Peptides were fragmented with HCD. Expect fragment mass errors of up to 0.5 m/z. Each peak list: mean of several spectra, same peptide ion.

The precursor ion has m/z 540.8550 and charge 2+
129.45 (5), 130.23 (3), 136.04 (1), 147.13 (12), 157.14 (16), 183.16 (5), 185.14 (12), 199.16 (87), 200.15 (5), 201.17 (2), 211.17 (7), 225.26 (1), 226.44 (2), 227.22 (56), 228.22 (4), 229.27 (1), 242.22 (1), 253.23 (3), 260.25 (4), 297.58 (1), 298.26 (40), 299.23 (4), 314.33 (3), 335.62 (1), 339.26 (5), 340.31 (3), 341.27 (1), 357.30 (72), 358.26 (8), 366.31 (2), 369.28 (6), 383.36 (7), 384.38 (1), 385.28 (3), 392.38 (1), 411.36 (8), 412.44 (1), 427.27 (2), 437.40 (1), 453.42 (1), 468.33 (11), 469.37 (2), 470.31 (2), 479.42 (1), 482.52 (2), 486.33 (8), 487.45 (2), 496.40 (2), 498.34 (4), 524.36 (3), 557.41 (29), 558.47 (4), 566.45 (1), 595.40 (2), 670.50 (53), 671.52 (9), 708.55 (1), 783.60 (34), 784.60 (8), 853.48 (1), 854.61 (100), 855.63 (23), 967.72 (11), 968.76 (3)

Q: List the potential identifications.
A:
  LLAILAEPLK, probability 0.99

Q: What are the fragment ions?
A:
mz,ion
854.61,y8
199.16,a2
357.30,y3
227.22,b2
670.50,y6
298.26,b3
783.60,y7
557.41,y5
855.63,y8 13C
147.13,y1
468.33,y4-H2O
967.72,y9
671.52,y6 13C
486.33,y4
784.60,y7 13C
411.36,b4
358.26,y3 13C
383.36,a4
339.26,y3-H2O
260.25,y2
558.47,y5 13C
968.76,y9 13C
524.36,b5
487.45,y4 13C
412.44,b4 13C

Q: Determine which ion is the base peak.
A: The ion y8 gives the peak at m/z 854.61; it corresponds to the last 8 residues (AILAEPLK), charge 1+.

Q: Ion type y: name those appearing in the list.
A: y1, y2, y3, y4, y5, y6, y7, y8 and y9.